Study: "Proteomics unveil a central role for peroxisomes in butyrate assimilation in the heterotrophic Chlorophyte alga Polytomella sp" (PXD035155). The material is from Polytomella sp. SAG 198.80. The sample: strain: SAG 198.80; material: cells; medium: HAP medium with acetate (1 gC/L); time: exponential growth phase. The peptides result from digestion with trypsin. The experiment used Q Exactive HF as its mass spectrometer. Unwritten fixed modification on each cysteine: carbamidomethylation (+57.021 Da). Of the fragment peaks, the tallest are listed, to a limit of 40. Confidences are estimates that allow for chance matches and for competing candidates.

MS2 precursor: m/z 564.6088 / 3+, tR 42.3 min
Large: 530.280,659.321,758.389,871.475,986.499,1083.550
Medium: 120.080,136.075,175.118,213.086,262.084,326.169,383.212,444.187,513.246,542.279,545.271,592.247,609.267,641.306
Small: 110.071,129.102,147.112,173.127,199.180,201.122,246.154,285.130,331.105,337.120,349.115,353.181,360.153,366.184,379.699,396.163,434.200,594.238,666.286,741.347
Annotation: 110.071 is immonium H; 120.080 is immonium F; 173.127 is int(SI-CO); 175.118 is y1; 201.122 is int(SI); 213.086 is int(PD); 246.154 is y2; 262.084 is b2; 326.169 is int(PDL); 331.105 is b3-H2O; 349.115 is b3; 360.153 is int(FPD); 366.184 is y3-NH3; 379.699 is y6^2+; 383.212 is y3; 444.187 is b4-H2O; 513.246 is int(VEFH); 530.280 is y4; 542.279 is y9^2+; 545.271 is b5-CH4SO; 609.267 is b5; 641.306 is y5-H2O; 659.321 is y5; 758.389 is y6; 871.475 is y7; 986.499 is y8; 1083.550 is y9
Top hit: M[Oxidation]NSIFPDLVEFHAR
Certainty: secure, 99%
Molecular formula: C76H114N20O22S
Monoisotopic mass: 1690.8137 Da
Bonds covered: 11 of 13
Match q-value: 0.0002
Protein: glutathione transferase (PPAR00522_LOCUS13798, A0A7S0V6R1)
Position in protein: 178-191